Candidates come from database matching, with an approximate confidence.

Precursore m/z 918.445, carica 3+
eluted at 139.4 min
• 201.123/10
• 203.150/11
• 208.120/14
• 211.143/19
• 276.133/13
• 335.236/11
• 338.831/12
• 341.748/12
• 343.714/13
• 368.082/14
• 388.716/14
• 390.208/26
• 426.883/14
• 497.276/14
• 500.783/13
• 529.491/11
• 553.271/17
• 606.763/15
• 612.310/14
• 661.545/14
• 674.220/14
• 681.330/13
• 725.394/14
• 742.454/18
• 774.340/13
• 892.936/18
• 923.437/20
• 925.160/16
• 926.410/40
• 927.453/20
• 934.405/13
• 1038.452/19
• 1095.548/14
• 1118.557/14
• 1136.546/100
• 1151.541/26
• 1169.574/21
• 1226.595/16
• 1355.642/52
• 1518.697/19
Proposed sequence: DIFVHISDIEGEYVPIEGDEVSYK
ID confidence: highly likely, 90%
Modifications: none
Molecular formula: C125H185N27O43
Explained intensity: 43%
Bond coverage: 9 of 23
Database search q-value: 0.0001
Protein: Calcium regulated heat stable protein 1 (carhsp1, A0A671XST8)
Protein positions: 102-125
Protein's organism: Sparus aurata
Stretches of unproven order: D1-H5, S7-D8, I9-E10, P15-I16, E17-K24
Peak annotations:
• 201.123/10 = a2
• 203.150/11 = ?
• 208.120/14 = ?
• 211.143/19 = PI internal
• 276.133/13 = ?
• 335.236/11 = ?
• 338.831/12 = ?
• 341.748/12 = ?
• 343.714/13 = ?
• 368.082/14 = ?
• 388.716/14 = ?
• 390.208/26 = ?
• 426.883/14 = ?
• 497.276/14 = ?
• 500.783/13 = ?
• 529.491/11 = ?
• 553.271/17 = ?
• 606.763/15 = ?
• 612.310/14 = b5
• 661.545/14 = ?
• 674.220/14 = ?
• 681.330/13 = ?
• 725.394/14 = b6
• 742.454/18 = ?
• 774.340/13 = ?
• 892.936/18 = ?
• 923.437/20 = ?
• 925.160/16 = ?
• 926.410/40 = y8
• 927.453/20 = b8
• 934.405/13 = ?
• 1038.452/19 = ?
• 1095.548/14 = ?
• 1118.557/14 = ?
• 1136.546/100 = y10
• 1151.541/26 = ?
• 1169.574/21 = b10
• 1226.595/16 = b11
• 1355.642/52 = b12
• 1518.697/19 = b13
Probably co-isolated: SSDTENGFDTFQQFLDNQQYTNR [z=3] - y3 390.21, y4 553.27, y5 681.33, y8 1038.45, y9 1151.54

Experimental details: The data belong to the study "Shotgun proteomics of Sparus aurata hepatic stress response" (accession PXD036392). The sample comes from Sparus aurata. Experimental condition: material: liver; trial: overcrowding; time: 54 days. The enzyme used for digestion was trypsin. Note that the instrument was Q Exactive.